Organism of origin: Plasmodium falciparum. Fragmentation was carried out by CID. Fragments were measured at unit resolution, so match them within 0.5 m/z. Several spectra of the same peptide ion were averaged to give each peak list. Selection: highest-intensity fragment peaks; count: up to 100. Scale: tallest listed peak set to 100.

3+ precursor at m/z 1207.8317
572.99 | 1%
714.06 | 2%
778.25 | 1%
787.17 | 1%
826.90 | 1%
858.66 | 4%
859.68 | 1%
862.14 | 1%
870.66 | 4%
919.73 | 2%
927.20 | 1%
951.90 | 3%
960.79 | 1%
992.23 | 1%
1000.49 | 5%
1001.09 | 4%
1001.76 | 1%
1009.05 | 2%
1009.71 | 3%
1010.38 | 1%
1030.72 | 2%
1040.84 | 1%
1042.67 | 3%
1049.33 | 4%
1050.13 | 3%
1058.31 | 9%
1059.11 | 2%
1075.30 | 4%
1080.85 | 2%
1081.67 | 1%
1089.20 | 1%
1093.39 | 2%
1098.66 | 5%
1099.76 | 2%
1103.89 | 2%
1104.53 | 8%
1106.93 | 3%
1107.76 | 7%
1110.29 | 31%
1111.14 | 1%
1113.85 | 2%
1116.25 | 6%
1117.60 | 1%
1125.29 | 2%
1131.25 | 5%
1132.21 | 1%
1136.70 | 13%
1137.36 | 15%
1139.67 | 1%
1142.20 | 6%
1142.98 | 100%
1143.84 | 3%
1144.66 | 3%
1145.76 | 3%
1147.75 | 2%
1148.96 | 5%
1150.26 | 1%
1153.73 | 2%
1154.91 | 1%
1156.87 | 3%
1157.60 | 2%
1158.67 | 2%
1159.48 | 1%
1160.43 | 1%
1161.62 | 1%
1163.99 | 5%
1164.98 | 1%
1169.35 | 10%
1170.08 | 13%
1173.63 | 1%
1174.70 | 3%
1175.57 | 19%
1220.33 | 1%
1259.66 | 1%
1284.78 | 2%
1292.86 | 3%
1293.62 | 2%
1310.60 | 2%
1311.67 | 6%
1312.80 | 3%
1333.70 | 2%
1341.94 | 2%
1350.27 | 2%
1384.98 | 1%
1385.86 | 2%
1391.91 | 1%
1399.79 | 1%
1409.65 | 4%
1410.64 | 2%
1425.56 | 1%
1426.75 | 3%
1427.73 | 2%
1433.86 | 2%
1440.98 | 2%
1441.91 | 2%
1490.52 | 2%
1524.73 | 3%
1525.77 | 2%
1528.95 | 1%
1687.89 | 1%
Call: VSDNELS(+79.97)DKELVDFLS(+79.97)EDS(+79.97)DNGDENLLNKK - toss-up / VS(+79.97)DNELSDKELVDFLS(+79.97)EDS(+79.97)DNGDENLLNKK - toss-up
Positional isomers that this scan does not fully resolve.
Marked peaks, assuming the first: 858.66 [y7], 859.68 [y7 M+1], 870.66 [y15-98^2+], 919.73 [y15^2+], 1000.49 [y17-98^2+], 1058.31 [y18-98^2+], 1106.93 [y18^2+], 1144.66 [y10], 1145.76 [y10 M+1], 1156.87 [y19^2+], 1163.99 [y20-98^2+], 1175.57 [p-98^3+], 1292.86 [y22-98^2+], 1310.60 [b11], 1311.67 [b12-98], 1312.80 [b12-98 M+1], 1341.94 [y22^2+], 1524.73 [b13], 1525.77 [b13 M+1]